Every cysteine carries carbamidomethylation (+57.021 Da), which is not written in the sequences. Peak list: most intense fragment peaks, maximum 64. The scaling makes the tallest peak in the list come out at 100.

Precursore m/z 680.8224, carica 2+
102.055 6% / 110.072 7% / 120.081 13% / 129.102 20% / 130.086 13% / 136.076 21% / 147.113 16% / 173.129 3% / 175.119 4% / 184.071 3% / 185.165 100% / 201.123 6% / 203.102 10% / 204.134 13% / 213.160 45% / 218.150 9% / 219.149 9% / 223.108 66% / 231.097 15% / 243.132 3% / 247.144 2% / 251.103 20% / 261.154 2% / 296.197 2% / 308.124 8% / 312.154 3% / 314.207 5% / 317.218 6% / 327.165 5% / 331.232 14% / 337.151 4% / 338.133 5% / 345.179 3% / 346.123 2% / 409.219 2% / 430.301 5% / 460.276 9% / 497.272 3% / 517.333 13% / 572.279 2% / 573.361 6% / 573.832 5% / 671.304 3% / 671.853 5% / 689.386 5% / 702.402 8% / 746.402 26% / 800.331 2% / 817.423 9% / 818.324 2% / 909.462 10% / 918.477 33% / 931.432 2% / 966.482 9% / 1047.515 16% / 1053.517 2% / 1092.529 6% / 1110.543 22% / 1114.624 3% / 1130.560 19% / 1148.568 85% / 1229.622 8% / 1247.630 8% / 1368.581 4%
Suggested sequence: SYGSGYGGN(+0.98)SLLGK 98%
Monoisotopic mass: 1359.6307 Da
Precursor error: -0.3 ppm
Explained intensity: 36%
Bond coverage: 11 of 13
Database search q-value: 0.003
Stretches of unproven order: S1-Y2, G8-N9
Assigned peaks: y1-18 129.102, y1-17 130.086, imm Y 136.076, y1 147.113, y2 204.134, a2 223.108, b2 251.103, int SLL-18 296.197, b3 308.124, int SLL 314.207, y3 317.218, y4 430.301, y5 517.333, y7 689.386, y8 746.402, y9 909.462, y10 966.482, y11 1053.517, y12-18 1092.529, y12 1110.543

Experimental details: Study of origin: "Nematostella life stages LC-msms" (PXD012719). The biological material was derived from Nematostella vectensis. Proteolysis: trypsin. The data come from Q Exactive. Multiply charged fragments may be listed at their singly charged m/z, since the data were charge-deconvoluted.